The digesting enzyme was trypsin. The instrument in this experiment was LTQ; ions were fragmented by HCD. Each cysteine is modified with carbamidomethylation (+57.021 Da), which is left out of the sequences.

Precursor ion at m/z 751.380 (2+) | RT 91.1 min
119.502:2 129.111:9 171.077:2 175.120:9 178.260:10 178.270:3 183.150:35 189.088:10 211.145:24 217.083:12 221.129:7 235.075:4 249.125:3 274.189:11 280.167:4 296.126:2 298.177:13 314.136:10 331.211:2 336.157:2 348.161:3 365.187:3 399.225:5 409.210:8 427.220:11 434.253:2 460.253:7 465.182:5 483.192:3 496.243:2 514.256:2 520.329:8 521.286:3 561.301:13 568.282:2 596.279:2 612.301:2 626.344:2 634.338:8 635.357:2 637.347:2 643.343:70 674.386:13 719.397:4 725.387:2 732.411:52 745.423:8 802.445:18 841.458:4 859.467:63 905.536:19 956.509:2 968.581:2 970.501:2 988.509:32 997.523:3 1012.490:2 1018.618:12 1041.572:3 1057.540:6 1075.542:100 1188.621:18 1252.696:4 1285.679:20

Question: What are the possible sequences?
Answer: {"SEPLSEGGALTGEVR": "99%"}

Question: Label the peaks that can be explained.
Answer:
175.120  y1
183.150  PL-28 internal
189.088  a2
211.145  PL internal
217.083  b2
274.189  y2
280.167  PLS-18 internal
296.126  b3-18
298.177  PLS internal
314.136  b3
399.225  a4
409.210  b4-18
427.220  b4
460.253  y4
496.243  b5-18
514.256  b5
561.301  y5
634.338  y13-18^2
643.343  y13^2
674.386  y6
745.423  y7
802.445  y8
841.458  y9-18
859.467  y9
970.501  y10-18
988.509  y10
1057.540  y11-18
1075.542  y11
1188.621  y12
1285.679  y13

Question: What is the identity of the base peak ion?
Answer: The peak at m/z 1075.542 belongs to y11, i.e. the last 11 residues (SEGGALTGEVR), charge 1+.

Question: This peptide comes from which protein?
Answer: Probable protein secretion protein, HlyD family (RHE_PF00286, Q2JZ10), residues 40 to 54.

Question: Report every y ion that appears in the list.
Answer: y1, y2, y4, y5, y6, y7, y8, y9, y10, y11, y12 and y13.